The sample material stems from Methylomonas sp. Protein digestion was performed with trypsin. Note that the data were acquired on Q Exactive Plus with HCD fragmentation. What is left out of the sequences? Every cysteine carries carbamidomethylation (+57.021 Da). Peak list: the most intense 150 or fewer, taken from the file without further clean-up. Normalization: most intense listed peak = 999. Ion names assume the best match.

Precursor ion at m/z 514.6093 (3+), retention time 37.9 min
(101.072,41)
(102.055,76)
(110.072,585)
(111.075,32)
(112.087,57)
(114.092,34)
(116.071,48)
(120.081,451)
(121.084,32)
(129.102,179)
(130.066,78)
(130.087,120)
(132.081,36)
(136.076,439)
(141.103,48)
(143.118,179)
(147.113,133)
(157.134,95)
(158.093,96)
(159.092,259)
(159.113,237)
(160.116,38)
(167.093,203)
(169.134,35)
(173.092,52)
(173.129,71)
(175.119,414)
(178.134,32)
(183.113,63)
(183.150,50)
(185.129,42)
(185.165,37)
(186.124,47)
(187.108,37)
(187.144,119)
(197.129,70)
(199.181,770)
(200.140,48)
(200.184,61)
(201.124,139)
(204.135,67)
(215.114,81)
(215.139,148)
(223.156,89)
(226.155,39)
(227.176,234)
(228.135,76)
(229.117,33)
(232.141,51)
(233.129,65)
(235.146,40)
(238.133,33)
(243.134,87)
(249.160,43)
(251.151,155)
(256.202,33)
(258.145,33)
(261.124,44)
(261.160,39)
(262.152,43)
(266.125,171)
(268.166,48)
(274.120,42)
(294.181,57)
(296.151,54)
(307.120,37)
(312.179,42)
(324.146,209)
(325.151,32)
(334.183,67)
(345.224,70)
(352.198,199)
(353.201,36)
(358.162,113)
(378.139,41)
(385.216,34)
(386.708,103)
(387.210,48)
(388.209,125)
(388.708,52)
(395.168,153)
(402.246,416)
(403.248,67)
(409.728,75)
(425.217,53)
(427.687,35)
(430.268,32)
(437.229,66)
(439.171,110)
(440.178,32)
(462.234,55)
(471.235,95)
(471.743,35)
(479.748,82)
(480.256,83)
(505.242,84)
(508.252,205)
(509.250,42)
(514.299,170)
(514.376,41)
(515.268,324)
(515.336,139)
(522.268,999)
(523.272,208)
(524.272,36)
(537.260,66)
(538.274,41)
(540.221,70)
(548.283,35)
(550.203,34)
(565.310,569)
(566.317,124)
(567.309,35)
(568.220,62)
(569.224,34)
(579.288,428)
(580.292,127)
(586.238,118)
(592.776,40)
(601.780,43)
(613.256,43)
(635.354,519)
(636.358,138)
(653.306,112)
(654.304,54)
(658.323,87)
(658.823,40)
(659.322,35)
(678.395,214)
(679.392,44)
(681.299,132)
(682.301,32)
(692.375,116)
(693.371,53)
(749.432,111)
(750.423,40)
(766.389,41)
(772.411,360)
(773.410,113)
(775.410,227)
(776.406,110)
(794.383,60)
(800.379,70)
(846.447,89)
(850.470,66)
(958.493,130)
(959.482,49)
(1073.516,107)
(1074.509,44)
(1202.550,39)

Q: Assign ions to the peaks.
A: 102.055 immonium E, 110.072 immonium H, 111.075 immonium H+i, 112.087 immonium R-17, 136.076 immonium Y, 158.093 y(1)-17, 159.092 immonium W, 175.119 y(1), 199.181 a(2), 200.184 a(2)+i, 227.176 b(2), 262.152 y(2), 358.162 internal-LED, 386.708 y(6)^2, 387.210 y(6)^2+i, 425.217 y(3), 437.229 internal-WHL, 439.171 internal-DWH, 440.178 internal-DWH+i, 471.235 y(7)-17^2, 479.748 y(7)^2, 505.242 y(4)-17, 522.268 y(4), 523.272 y(4)+i, 524.272 y(4)+2i, 537.260 y(8)^2, 568.220 internal-EDWH, 569.224 internal-EDWH+i, 592.776 y(9)-18^2, 601.780 y(9)^2, 635.354 y(5), 636.358 y(5)+i, 658.323 y(10)^2, 658.823 y(10)^2+i, 659.322 y(10)^2+2i, 772.411 y(6), 773.410 y(6)+i, 958.493 y(7), 1073.516 y(8), 1202.550 y(9)

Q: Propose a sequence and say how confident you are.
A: LLLEDWHLPYSR, probability 99%

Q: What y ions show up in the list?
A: y1, y2, y3, y4, y5, y6, y7, y8, y9 and y10.

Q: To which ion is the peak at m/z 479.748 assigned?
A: The ion at m/z 479.748 is y(7)^2, corresponding to the last 7 residues (WHLPYSR), charge 2+.